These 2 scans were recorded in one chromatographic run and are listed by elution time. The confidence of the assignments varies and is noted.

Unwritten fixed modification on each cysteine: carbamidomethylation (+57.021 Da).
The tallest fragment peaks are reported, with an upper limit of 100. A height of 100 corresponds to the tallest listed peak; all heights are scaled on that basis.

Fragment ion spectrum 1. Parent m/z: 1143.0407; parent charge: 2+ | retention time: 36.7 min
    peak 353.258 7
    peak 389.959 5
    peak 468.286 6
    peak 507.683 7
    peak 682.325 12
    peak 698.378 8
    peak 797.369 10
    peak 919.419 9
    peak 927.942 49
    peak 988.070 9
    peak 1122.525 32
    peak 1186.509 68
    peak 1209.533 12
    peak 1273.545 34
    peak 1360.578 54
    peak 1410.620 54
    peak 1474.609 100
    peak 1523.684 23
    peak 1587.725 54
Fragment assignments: 682.33 = y5; 1186.51 = y9; 1273.55 = y10; 1360.58 = y11; 1474.61 = y12; 1587.73 = y13; 927.94 = y16^2; 698.38 = b7; 1410.62 = y12-CH4SO; 919.42 = y16-NH3^2
Suggested sequence: LTESPGLINSSPYEDGW[Dioxidation]M[Oxidation]IK (uncertain, 40%)

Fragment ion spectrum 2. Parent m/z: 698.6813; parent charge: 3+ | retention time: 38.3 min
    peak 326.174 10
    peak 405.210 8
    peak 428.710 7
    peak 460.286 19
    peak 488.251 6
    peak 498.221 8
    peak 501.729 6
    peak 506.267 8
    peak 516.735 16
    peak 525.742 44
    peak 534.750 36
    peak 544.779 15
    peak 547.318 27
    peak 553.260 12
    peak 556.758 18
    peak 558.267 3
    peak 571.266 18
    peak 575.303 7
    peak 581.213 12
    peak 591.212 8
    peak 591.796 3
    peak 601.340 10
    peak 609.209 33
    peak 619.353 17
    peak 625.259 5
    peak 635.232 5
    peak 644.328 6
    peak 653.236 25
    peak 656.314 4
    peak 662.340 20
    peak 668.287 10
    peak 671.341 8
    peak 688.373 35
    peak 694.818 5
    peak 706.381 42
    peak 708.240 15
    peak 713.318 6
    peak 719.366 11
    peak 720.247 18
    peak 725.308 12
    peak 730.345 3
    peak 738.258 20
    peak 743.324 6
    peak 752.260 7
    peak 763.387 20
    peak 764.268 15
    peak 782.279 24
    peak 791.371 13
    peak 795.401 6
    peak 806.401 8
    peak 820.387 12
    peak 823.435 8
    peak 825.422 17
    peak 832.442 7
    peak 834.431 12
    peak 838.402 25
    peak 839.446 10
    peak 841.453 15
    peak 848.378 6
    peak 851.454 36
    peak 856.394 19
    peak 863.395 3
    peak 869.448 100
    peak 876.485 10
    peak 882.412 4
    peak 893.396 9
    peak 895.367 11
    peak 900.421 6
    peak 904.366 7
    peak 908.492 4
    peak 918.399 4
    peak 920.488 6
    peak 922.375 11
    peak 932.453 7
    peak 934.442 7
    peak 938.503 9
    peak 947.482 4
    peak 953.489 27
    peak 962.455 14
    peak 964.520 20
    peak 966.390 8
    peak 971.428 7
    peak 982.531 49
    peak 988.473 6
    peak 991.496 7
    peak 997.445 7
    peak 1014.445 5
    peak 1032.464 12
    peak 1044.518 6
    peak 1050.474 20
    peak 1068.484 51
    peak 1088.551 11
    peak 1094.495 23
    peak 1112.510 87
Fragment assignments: 460.29 = y4; 547.32 = y5; 662.34 = y6; 763.39 = y7; 876.49 = y8; 1112.51 = y10; 556.76 = y10^2; 694.82 = y12^2; 405.21 = b3; 506.27 = b4; 619.35 = b5; 706.38 = b6; 869.45 = b7; 982.53 = b8; 882.41 = b15^2; 644.33 = y6-H2O; 997.45 = y9-H2O; 1094.50 = y10-H2O; 488.25 = b4-H2O; 601.34 = b5-H2O; 688.37 = b6-H2O; 964.52 = b8-H2O; 841.45 = a7; 653.24 = int. PD[Cation:Al]LTDS
Suggested sequence: KFETLSYLPDLTDSELAK plus an aluminium ion in place of three protons (+23.958 Da), site not determined (probable, 90%)

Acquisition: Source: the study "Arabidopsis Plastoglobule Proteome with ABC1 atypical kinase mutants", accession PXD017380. The sample originates from Arabidopsis thaliana. Sample conditions: strain: Col-0; time: 2.5 weeks growth; medium: soil, 16 hour photoperiod. Digestion was done with trypsin. Measured on Q Exactive.